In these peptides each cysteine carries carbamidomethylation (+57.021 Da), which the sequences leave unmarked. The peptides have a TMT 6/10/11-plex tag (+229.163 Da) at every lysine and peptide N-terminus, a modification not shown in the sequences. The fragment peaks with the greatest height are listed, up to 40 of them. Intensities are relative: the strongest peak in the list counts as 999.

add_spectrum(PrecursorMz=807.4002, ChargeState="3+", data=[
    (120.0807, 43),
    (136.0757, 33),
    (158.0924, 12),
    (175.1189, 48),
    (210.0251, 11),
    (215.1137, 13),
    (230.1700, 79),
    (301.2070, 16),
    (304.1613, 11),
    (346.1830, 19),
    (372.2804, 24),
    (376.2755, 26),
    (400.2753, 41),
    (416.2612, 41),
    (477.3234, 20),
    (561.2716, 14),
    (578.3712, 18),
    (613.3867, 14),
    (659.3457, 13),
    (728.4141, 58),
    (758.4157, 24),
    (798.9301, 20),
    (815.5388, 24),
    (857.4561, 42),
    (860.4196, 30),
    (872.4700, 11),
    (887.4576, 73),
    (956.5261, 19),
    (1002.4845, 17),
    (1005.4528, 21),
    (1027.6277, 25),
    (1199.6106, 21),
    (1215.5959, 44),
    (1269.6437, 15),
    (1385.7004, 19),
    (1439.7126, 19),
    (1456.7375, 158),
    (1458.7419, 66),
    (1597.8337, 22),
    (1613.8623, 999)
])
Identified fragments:
* 728.4141 = b4
* 857.4561 = b5
* 956.5261 = b6
* 120.0807 = imm F
* 230.1700 = tag ion
ID: LQEQEVFFKMTGESEC (uncertain, 60%)

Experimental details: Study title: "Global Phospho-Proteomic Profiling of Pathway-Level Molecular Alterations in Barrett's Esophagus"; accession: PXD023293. The sample was sourced from Homo sapiens. Conditions of this sample: material: esophageal biopsy; multiplexed: Barrett's esophagus, paired adjacent normal and non-Barrett's control biopsies. Proteolysis: trypsin. Spectrometer: Q Exactive HF-X. Fragments with a clear isotope pattern were recalculated as singly charged ions.